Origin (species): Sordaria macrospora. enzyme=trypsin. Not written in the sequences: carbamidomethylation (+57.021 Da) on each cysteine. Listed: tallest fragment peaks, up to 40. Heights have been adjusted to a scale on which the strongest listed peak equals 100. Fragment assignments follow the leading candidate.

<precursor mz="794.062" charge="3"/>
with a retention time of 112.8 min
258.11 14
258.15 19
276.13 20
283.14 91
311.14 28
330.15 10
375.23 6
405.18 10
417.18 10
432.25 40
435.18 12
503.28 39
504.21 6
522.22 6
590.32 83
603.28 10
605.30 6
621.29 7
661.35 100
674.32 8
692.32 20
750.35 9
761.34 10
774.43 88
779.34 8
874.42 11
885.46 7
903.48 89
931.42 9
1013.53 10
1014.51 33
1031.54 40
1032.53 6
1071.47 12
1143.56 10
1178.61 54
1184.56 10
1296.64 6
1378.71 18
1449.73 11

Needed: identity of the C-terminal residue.
It is lysine (K).

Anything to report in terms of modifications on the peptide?
No modifications to list.

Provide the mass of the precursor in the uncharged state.
2379.164 Da, found by subtracting 1.00728 from the m/z and multiplying the difference by 3.

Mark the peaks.
internal QE at 258.11 | y2-H2O at 258.15 | internal FQ at 276.13 | a2 at 283.14 | b2 at 311.14 | y3 at 375.23 | internal FQE at 405.18 | y4 at 432.25 | internal PSYS at 435.18 | y5 at 503.28 | internal PSYSS at 522.22 | y6 at 590.32 | internal PSYSSV at 621.29 | y7 at 661.35 | y8 at 774.43 | y9-H2O at 885.46 | y9 at 903.48 | b8 at 931.42 | y10-H2O at 1013.53 | y10-NH3 at 1014.51 | y10 at 1031.54 | b10-H2O at 1071.47 | y11 at 1178.61 | b11-H2O at 1184.56 | y13 at 1378.71

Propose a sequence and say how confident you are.
YFPSYSSVASLFQELASAGVEK
Match confidence: 0.99

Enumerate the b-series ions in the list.
b2 and b8.

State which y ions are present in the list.
y3, y4, y5, y6, y7, y8, y9, y10, y11 and y13.